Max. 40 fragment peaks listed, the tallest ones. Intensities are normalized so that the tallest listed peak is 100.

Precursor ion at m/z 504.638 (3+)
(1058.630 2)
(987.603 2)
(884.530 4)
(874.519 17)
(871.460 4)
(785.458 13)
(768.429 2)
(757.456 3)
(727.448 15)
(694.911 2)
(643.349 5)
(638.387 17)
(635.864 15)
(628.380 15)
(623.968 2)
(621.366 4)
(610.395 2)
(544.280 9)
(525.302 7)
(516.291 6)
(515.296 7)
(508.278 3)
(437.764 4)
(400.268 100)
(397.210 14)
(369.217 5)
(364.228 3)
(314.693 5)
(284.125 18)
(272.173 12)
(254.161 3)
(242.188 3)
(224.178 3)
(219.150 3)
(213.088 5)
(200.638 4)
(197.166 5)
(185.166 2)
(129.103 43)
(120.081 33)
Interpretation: KLPDALFVIDPRK (almost certain)
Formula: C71H118N18O18
Theoretical neutral mass: 1510.8871 Da
Intensity explained: 89%
Order not fixed by the main ion series: K1-L2, P3-D4, P11-K13
Ion assignments: immonium F (120.08); y1-H2O+ (129.10); y3++ (200.64); int. PD (213.09); b2-H2O+ (224.18); b2+ (242.19); int. PR (254.16); int. PDA (284.13); y5++ (314.69); y6++ (364.23); int. LPDA (397.21); y3+ (400.27); y7++ (437.76); b5-NH3+ (508.28); y4+ (515.30); b5+ (525.30); int. PDALF (544.28); a6+ (610.40); b6-NH3+ (621.37); y5+ (628.38); y11++ (635.86); b6+ (638.39); int. PDALFV (643.35); y6+ (727.45); b7-NH3+ (768.43); b7+ (785.46); y7+ (874.52); b8+ (884.53); y8+ (987.60); y9+ (1058.63)

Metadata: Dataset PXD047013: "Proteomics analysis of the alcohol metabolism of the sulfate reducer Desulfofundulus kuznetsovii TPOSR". Sampled organism(s): Desulfofundulus sp. TPOSR. Conditions of this sample: strain: TPOSR (DSM 110707); genome: GCF_011393055.1; material: cells; treatment: lactate (20 mM) as electron donor; time: mid-exponential phase. The peptides result from digestion with trypsin. Peptides were fragmented with HCD and the spectra were recorded on Orbitrap Exploris 480.